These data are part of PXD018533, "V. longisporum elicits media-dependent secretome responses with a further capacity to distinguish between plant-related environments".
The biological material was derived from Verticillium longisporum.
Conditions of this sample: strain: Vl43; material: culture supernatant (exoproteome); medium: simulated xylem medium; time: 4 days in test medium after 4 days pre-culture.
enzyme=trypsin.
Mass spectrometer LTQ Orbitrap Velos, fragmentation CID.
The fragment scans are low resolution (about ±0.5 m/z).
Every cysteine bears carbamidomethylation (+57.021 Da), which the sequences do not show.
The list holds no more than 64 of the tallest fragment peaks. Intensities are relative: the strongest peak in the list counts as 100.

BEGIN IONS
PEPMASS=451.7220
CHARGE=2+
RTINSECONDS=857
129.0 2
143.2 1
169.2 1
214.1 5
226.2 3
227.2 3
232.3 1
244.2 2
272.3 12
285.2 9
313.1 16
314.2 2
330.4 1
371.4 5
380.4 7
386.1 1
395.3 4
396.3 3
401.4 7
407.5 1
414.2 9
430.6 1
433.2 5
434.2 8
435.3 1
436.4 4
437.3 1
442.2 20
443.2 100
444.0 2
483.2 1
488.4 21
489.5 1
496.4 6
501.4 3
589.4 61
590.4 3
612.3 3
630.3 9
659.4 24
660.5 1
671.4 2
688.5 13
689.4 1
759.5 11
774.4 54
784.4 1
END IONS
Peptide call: KDYTYGR
Posterior probability: 0.98
Explained intensity: 44%; Cleavages seen: 4 of 6; Residues the ladder does not order: Y5-R7
Matched peaks: 443.2: precursor-H2O 2+, 774.4: y6, 659.4: y5, 496.4: y4, 214.1: y2-H2O, 395.3: y3, 226.2: b2-H2O, 244.2: b2, 660.5: y5 isotope